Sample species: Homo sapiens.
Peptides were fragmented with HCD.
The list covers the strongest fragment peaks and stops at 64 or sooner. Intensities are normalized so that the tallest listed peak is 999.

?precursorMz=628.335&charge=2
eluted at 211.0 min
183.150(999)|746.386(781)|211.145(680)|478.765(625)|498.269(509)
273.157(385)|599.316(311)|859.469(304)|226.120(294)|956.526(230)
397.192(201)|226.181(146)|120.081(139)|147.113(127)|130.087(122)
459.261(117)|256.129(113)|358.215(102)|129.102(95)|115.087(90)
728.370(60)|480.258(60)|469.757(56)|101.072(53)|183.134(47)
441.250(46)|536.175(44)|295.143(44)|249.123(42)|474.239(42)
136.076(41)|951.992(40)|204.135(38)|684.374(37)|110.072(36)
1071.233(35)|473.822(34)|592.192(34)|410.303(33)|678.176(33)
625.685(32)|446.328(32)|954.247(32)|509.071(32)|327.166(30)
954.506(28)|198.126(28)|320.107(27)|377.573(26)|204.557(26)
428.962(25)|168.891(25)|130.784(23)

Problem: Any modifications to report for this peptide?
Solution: No, none.

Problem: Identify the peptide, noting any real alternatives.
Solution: AVEPLFTGFFK
Chance of being right: 0.90

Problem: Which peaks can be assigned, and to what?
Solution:
* 120.081 = imm. F
* 129.102 = y1-H2O
* 130.087 = y1-NH3
* 147.113 = y1
* 183.150 = internal-PL-CO
* 211.145 = internal-PL
* 249.123 = internal-FT
* 295.143 = internal-FF
* 441.250 = y3
* 459.261 = internal-PLFT
* 469.757 = y8-H2O++
* 478.765 = y8++
* 480.258 = y4-H2O
* 498.269 = y4
* 599.316 = y5
* 728.370 = y6-H2O
* 746.386 = y6
* 859.469 = y7
* 956.526 = y8

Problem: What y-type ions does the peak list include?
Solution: y1, y3, y4, y5, y6, y7 and y8.

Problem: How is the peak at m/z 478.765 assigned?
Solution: The ion at m/z 478.765 is y8++, corresponding to the last 8 residues (PLFTGFFK), charge 2+.